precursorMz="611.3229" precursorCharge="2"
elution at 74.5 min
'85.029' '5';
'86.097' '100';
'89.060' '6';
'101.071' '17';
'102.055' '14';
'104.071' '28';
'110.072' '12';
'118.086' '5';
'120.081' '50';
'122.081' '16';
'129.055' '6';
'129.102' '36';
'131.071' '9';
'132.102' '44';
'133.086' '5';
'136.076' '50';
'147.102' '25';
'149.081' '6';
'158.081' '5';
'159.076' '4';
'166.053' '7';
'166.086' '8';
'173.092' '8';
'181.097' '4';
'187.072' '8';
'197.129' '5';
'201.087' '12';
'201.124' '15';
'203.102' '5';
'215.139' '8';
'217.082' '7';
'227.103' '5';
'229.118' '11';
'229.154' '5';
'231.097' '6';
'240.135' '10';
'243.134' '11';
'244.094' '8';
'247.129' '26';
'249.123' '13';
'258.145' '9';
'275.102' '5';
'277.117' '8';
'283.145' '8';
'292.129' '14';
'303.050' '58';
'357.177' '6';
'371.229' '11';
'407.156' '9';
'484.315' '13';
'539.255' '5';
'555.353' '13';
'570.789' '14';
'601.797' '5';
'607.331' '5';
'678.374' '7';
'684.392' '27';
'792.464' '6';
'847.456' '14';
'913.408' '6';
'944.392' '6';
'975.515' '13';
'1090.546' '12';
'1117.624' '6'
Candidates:
  KELLAEYQDL, 99%
Modifications: none | Elemental formula: C55H88N12O19 | Theoretical neutral mass: 1220.6289 Da | Mass error: +1.9 ppm | Intensity explained: 44% | Backbone bonds with an ion: 8 of 9 | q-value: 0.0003 | Precursor neutral mass: 1220.631 Da
Ions assigned: imm. L/I at 86.10, imm. Q at 101.07, imm. E at 102.06, y1 at 132.10, imm. Y at 136.08, y2-H2O at 229.12, b2-H2O at 240.14, y2 at 247.13, b2 at 258.15, y3-H2O at 357.18, b3 at 371.23, YQD internal at 407.16, b4 at 484.32, b5 at 555.35, b6 at 684.39, b7 at 847.46, b8 at 975.52, b9 at 1090.55

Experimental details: Species sampled: Homo sapiens. Sample details: strain: HMy2.C1R transfected with HLA-B*40:02; material: B lymphoblastoid cells; extract: HLA class I-bound peptides (W6/32 immunoaffinity, acid elution). Measurement was carried out with no protease digestion. Which instrument and fragmentation? Q Exactive and HCD.